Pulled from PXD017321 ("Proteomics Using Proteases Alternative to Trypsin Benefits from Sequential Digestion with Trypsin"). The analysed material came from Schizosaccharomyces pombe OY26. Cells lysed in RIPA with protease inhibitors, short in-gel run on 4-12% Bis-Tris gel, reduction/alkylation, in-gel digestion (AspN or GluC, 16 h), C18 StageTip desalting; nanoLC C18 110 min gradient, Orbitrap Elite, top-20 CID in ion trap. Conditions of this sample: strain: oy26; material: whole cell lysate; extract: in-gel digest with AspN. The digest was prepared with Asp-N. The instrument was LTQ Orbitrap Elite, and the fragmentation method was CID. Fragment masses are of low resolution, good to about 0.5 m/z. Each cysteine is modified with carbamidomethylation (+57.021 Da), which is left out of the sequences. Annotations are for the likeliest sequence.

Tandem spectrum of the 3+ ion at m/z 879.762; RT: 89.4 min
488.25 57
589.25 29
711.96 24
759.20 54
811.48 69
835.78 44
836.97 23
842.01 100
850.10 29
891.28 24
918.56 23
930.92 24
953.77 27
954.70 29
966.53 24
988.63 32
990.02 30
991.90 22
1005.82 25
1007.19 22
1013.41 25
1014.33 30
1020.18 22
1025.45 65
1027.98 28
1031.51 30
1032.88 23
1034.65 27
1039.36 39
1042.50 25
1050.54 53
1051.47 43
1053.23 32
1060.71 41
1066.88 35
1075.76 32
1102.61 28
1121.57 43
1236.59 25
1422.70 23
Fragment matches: 488.25 y4, 589.25 y5, 1050.54 y9, 1121.57 y10, 1236.59 y11, 1422.70 y13, 918.56 b7, 1031.51 b8, 1102.61 b9, 759.20 b13^2, 1025.45 b18^2, 1075.76 b19^2, 711.96 y13^2 or y19^3, 1066.88 y19^2 or b19-H2O^2, 1051.47 y9 iso1
Proposed sequence: DFLEREKLALGEDAGQFETPEDK
Confidence in the match: firm
Mods: none
Chemical formula: C115H177N29O42
Monoisotopic mass: 2636.2606 Da
Intensity explained: 41%
Bonds covered: 9 of 22
Protein match: Clathrin light chain (clc1, Q9USP6)
Organism: Schizosaccharomyces pombe
Observed mass: 2636.264 Da
Order taken from the database: D1-K7, G11-E12, G15-E18, P20-K23